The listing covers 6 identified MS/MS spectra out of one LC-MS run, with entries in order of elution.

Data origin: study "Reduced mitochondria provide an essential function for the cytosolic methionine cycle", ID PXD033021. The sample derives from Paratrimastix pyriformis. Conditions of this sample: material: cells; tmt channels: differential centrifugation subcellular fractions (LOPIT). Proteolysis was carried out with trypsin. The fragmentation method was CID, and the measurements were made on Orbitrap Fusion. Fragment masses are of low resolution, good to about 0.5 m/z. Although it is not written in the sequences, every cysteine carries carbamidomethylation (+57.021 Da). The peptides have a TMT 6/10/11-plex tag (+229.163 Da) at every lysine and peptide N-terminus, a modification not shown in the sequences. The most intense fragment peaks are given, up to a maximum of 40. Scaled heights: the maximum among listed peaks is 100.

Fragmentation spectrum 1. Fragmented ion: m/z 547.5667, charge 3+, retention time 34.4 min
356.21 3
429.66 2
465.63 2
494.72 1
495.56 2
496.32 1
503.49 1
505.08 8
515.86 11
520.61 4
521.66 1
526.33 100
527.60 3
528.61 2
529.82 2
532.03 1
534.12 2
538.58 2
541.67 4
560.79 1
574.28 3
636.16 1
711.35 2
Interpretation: NMVHM[Oxidation]M[Oxidation]DECGR, probable, 90%
Elemental formula: C60[13C]4H106N19[15N]O22S4
Calculated mass: 1639.6778 Da
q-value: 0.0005
Protein: NAD(P) transhydrogenase, mitochondrial (PAPYR_8461, B0F474)
Observed mass: 1639.678 Da
Stretches of unproven order: N1-V3, M5-R11
Peak annotations:
b4++	356.21
y7++	465.63
p-H2O+++	541.67
b3	574.28

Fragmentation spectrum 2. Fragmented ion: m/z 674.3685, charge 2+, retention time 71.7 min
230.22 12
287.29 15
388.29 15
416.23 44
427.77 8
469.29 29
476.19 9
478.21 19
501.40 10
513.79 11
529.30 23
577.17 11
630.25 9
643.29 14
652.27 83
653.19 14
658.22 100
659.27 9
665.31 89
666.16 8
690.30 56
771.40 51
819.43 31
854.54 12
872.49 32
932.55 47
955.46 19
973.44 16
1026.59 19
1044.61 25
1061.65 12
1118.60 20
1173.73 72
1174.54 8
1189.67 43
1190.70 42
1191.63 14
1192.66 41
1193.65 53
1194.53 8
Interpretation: GEIELTTAER, secure, 99%
Elemental formula: C54[13C]4H99N14[15N]O21
Calculated mass: 1346.7244 Da
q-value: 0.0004
Protein: rRNA metabolism protein (PAPYR_4666, A0ABQ8UPC4)
Observed mass: 1346.722 Da
Stretches of unproven order: none
Peak annotations:
b1	287.29
a2	388.29
b2	416.23
y4	476.19
a3	501.40
b3	529.30
y5	577.17
b4	658.22
b4 13C	659.27
p-H2O++	665.31
y6	690.30
b5	771.40
y7	819.43
b6-H2O	854.54
b6	872.49
y8	932.55
b7-H2O	955.46
b7	973.44
b8-H2O	1026.59
b8	1044.61
y9	1061.65
b9	1173.73
b9 13C	1174.54

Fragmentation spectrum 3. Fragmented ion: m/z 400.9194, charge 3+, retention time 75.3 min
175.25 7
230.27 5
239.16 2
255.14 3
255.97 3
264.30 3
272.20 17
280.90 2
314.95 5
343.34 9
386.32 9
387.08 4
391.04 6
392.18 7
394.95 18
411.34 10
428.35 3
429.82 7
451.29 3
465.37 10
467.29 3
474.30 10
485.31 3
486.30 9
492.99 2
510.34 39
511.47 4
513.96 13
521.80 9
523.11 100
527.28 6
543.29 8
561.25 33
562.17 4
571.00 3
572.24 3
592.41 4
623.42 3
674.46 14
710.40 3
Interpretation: LMSIVRPR, secure, 99%
Elemental formula: C50[13C]4H98N15[15N]O12S
Calculated mass: 1199.7375 Da
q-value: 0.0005
Protein: 5'-3' exoribonuclease 2 (PAPYR_5818, A0ABQ8UNX3)
Observed mass: 1199.736 Da
Stretches of unproven order: none
Peak annotations:
y1	175.25
y4++	264.30
y2	272.20
b1	343.34
p-H2O+++	394.95
y3-NH3	411.34
y3	428.35
y7++	429.82
b6++	465.37
b2	474.30
y4-NH3	510.34
y4-NH3 13C	511.47
b7++	513.96
y4	527.28
b3-H2O	543.29
b3	561.25
b3 13C	562.17
b4	674.46

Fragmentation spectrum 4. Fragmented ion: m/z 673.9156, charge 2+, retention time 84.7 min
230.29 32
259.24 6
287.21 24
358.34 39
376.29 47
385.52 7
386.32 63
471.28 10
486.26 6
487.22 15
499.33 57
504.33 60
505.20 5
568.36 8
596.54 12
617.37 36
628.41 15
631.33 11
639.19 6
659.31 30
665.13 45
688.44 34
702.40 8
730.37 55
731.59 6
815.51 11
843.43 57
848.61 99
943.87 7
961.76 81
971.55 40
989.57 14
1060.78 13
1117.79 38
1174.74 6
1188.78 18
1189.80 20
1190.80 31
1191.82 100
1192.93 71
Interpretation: GVICAIQK, secure, 99%
Elemental formula: C54[13C]8H109N13[15N]2O15S
Calculated mass: 1345.8157 Da
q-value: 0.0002
Protein: Exosome complex component RRP45B (PAPYR_1897, A0ABQ8URL1)
Observed mass: 1345.817 Da
Stretches of unproven order: none
Peak annotations:
a1	259.24
b1	287.21
a2 or y1-H2O	358.34
y1	376.29
b2	386.32
a3	471.28
y2-H2O	486.26
y2-NH3	487.22
b3	499.33
y2	504.33
y2 13C	505.20
y3	617.37
a4	631.33
b4	659.31
p-H2O++	665.13
y4	688.44
a5	702.40
b5	730.37
a6	815.51
b6	843.43
y5	848.61
y6	961.76
b7	971.55
y7	1060.78

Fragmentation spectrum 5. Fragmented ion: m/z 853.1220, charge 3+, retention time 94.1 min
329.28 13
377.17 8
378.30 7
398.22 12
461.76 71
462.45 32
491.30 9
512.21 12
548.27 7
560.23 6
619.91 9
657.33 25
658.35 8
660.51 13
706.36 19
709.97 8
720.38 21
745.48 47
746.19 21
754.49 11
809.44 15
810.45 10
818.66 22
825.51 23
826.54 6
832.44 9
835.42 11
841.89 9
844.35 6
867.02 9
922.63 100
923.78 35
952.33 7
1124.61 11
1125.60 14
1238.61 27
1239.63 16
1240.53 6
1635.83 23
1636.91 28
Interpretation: CAQSYLTANPTAQPPAPPSK, probable, 90%
Elemental formula: C107[13C]8H183N27[15N]2O34S
Calculated mass: 2556.3412 Da
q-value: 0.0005
Observed mass: 2556.344 Da
Stretches of unproven order: C1-L6, T7-A8, P10-A12, P15-A16, P18-K20
Peak annotations:
y4++	329.28
y7++	461.76
y3	560.23
b9++	619.91
y4	657.33
y11++	660.51
b11-H2O++	709.97
b12-H2O++	745.48
b12++	754.49
b13-H2O++	809.44
b13++	818.66
y6	825.51
y6 13C	826.54
b14++	867.02
y7	922.63
y7 13C	923.78
b6	952.33
b8	1124.61
b9	1238.61
b9 13C	1239.63
b13	1635.83
b13 13C	1636.91

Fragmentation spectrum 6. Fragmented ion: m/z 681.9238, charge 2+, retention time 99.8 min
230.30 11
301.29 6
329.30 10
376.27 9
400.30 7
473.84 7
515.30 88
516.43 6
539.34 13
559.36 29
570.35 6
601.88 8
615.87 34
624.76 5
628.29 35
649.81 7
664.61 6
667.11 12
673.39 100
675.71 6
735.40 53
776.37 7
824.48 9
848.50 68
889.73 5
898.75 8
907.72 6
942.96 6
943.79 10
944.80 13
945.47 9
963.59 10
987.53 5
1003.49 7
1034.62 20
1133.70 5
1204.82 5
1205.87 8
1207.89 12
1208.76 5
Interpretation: VADLPVYK, secure, 99%
Elemental formula: C59[13C]8H109N11[15N]2O16
Calculated mass: 1361.8324 Da
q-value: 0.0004
Protein: Intraflagellar transport protein 122 homolog (PAPYR_6413, A0ABQ8UJX9)
Observed mass: 1361.833 Da
Stretches of unproven order: P5-V6
Peak annotations:
a1	301.29
b1	329.30
y1	376.27
b2	400.30
b3	515.30
b3 13C	516.43
y2	539.34
b4	628.29
p-H2O++	673.39
y4	735.40
b6	824.48
y5	848.50
y6-H2O	945.47
y6	963.59
b7	987.53
y7	1034.62